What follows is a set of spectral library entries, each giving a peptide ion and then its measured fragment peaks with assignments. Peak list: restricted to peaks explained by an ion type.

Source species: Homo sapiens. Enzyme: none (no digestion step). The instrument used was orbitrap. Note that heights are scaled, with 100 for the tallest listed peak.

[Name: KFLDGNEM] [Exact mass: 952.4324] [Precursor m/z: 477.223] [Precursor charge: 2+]
84.045; I=23 imm. E-H2O
84.081; I=72 imm. K-NH3
86.097; I=57 imm. L/I
87.056; I=10 imm. N
101.107; I=7 a1
102.055; I=48 imm. E
104.053; I=58 imm. M
120.081; I=58 imm. F
150.058; I=100 y1
172.071; I=7 int GN
229.117; I=5 int LD
258.160; I=3 b2-H2O
261.090; I=25 y2-H2O
276.169; I=9 b2
287.097; I=6 int DGN
361.256; I=3 a3
371.245; I=15 b3-H2O
389.253; I=17 b3
400.181; I=3 int LDGN
416.140; I=9 int DGNE
504.281; I=15 b4
561.305; I=6 b5
658.318; I=28 b6-NH3
675.346; I=19 b6
776.393; I=3 a7
786.364; I=3 b7-H2O
787.359; I=12 b7-NH3
804.380; I=17 b7
$$$$
Reliability: 0.99

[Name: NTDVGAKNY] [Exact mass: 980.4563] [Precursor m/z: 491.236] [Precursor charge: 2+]
72.082; I=43 imm. V
74.061; I=32 imm. T
84.081; I=42 imm. K-NH3
87.056; I=41 a1
88.040; I=45 imm. D
136.076; I=66 imm. Y
182.081; I=29 y1
188.103; I=75 a2
198.087; I=19 b2-H2O
199.071; I=19 b2-NH3
216.098; I=100 b2
257.160; I=19 int GAK
272.123; I=15 int DVG
279.096; I=9 y2-NH3
296.123; I=14 y2
313.115; I=19 b3-H2O
314.097; I=15 b3-NH3
331.125; I=31 b3
343.159; I=16 int DVGA
371.203; I=23 int GAKN
424.220; I=33 y3
535.249; I=21 y5-NH3
552.277; I=70 y5
634.317; I=9 y6-NH3
651.344; I=35 y6
749.340; I=7 y7-NH3
766.368; I=32 y7
$$$$
Reliability: 0.99

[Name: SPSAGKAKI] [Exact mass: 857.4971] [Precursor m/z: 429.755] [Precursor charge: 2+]
60.045; I=12 a1
70.066; I=78 imm. P
84.081; I=19 imm. K-NH3
86.097; I=35 imm. L/I
131.081; I=6 int SA-CO
132.102; I=13 y1
157.097; I=78 a2
159.076; I=4 int SA
185.092; I=53 b2
186.123; I=14 int GK
200.138; I=6 int KA
254.113; I=14 b3-H2O
260.196; I=7 y2
325.152; I=6 b4-H2O
328.196; I=6 int AGKA
331.234; I=7 y3
337.712; I=8 y7++
355.200; I=4 b8-H2O++
385.255; I=7 int GKAK
516.346; I=25 y5
587.387; I=28 y6
656.405; I=12 y7-H2O
674.418; I=72 y7
771.471; I=100 y8
$$$$
Reliability: 0.99

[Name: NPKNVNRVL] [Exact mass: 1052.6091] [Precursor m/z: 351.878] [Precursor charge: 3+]
84.081; I=26 imm. K-NH3
86.097; I=75 imm. L/I
87.056; I=79 a1
132.102; I=28 y1
195.076; I=13 b2-NH3
226.155; I=13 int PK
271.151; I=6 int NR
300.694; I=3 y5++
313.862; I=9 y8+++
323.171; I=12 b3-NH3
340.199; I=10 b3
387.271; I=37 y3
403.720; I=3 b7-NH3++
437.215; I=8 b4-NH3
454.240; I=3 b4
501.314; I=100 y4
600.381; I=16 y5
697.395; I=3 y6-NH3
714.425; I=72 y6
825.493; I=5 y7-NH3
842.514; I=31 y7
939.572; I=35 y8
$$$$
Reliability: 0.99

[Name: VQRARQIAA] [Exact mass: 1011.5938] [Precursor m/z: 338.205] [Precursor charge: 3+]
72.080; I=16 imm. V
84.045; I=3 imm. Q-NH3
86.097; I=18 imm. L/I
90.055; I=14 y1
112.087; I=2 imm. R-NH3
161.092; I=3 y2
361.707; I=2 b6-NH3++
611.368; I=14 b5
711.437; I=21 a6
739.431; I=59 b6
824.520; I=100 a7
852.517; I=30 b7
895.555; I=39 a8
913.529; I=9 y8
923.551; I=16 b8
$$$$
Reliability: 0.90